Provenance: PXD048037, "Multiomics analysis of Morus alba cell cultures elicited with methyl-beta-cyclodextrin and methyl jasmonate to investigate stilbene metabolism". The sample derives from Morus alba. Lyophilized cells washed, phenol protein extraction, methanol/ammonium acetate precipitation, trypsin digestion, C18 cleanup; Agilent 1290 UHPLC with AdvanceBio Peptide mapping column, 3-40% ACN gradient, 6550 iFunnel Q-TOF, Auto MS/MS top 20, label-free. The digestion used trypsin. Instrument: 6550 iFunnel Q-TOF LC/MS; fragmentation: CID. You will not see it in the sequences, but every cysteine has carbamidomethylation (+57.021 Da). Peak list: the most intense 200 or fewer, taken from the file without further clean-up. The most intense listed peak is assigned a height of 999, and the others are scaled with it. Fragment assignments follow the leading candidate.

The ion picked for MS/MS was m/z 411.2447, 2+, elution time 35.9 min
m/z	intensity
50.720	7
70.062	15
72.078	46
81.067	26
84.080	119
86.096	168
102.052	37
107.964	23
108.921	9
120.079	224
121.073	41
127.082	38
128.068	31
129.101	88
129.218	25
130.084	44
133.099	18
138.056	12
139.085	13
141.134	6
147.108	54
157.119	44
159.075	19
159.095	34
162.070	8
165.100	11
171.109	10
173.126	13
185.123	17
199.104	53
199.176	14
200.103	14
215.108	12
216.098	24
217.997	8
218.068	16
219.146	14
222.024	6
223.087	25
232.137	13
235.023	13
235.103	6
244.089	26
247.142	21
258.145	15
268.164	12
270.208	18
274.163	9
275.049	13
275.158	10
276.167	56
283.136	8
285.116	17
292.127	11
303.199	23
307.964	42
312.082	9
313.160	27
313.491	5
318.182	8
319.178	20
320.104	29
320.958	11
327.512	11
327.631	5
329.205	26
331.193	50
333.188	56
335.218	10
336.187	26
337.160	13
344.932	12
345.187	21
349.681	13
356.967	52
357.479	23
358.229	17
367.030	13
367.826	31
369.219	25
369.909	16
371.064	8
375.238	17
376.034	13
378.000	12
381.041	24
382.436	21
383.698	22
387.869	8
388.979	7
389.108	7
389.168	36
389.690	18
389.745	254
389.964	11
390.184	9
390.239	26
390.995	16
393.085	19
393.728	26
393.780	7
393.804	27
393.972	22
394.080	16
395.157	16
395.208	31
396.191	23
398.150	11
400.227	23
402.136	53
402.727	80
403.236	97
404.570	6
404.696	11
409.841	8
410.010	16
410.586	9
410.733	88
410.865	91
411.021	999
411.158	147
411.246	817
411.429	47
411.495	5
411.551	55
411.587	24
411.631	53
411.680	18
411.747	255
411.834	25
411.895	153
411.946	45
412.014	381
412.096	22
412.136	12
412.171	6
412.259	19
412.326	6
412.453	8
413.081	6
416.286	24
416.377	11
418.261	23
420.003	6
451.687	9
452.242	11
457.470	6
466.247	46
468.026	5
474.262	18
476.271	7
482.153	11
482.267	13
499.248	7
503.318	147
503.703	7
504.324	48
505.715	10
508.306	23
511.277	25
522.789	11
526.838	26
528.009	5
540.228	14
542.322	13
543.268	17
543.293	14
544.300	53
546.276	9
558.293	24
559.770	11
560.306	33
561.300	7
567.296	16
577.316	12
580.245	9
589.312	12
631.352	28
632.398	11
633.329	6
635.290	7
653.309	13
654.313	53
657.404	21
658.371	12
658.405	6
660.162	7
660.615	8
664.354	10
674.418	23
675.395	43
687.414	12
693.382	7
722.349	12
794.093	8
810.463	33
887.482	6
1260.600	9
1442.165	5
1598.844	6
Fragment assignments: 303.199: y3 | 416.286: y4 | 503.318: y5 | 674.418: y6 | 319.178: b2 | 675.395: b6 | 129.101: y1-H2O | 130.084: y1-NH3 | 657.404: y6-NH3 | 329.205: y6-NH3 2+ | 558.293: b5-H2O | 402.727: precursor-NH3 2+ | 411.246: precursor 2+ | 258.145: int. SLG | 72.078: immonium V | 84.080: immonium K-NH3 | 86.096: immonium L/I | 120.079: immonium F | 504.324: y5 isotope | 658.405: y6-NH3 isotope
Suggested sequence: FK(carb)SLGVK
Match probability: 20%
Not ruled out: FK(carb)SIGVK - 20%
Neutral mass: 820.475 Da